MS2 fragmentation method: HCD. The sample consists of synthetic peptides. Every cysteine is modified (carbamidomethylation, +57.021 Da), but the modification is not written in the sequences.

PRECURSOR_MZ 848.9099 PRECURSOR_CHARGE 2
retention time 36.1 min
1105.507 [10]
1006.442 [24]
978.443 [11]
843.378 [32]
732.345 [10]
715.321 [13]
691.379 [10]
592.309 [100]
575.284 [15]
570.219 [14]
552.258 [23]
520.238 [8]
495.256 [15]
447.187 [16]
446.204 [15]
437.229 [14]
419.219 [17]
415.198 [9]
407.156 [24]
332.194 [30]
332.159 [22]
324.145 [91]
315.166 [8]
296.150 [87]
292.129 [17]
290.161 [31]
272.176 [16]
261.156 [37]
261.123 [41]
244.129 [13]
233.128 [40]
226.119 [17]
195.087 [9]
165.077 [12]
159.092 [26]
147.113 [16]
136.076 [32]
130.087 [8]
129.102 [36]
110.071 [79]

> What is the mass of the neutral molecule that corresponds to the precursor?
Take the m/z, subtract 1.00728, multiply what remains by 2, and you get 1695.805 Da.

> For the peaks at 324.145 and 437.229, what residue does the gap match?
Gap: 113.084 | Match: leucine or isoleucine (L/I) | Residue mass: 113.084

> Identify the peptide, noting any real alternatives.
HWIDYQYVPYANK
Match confidence: firm

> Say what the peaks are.
592.309 y5; 324.145 b2; 296.150 a2; 110.071 Imm-H; 261.123 internal PY; 233.128 internal PY-CO; 261.156 y2; 129.102 y1-H2O; 136.076 Imm-Y; 843.378 b6; 332.194 y3; 159.092 Imm-W; 1006.442 b7; 407.156 internal DYQ; 552.258 b4; 332.159 internal PYA; 292.129 internal YQ; 419.219 b3-H2O; 147.113 y1; 495.256 y4; 446.204 internal PYAN; 575.284 y5-NH3; 437.229 b3; 570.219 internal DYQY; 715.321 b5; 244.129 y2-NH3; 978.443 a7; 691.379 y6; 1105.507 b8; 415.198 internal WID; 130.087 y1-NH3; 315.166 y3-NH3; 520.238 internal IDYQ

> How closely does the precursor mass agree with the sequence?
m/z (calc) = 848.9095; error = +0.4 ppm.

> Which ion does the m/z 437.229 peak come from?
That peak, m/z 437.229, is b3: the first 3 residues (HWI), charge 1+.

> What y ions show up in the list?
y1, y2, y3, y4, y5 and y6.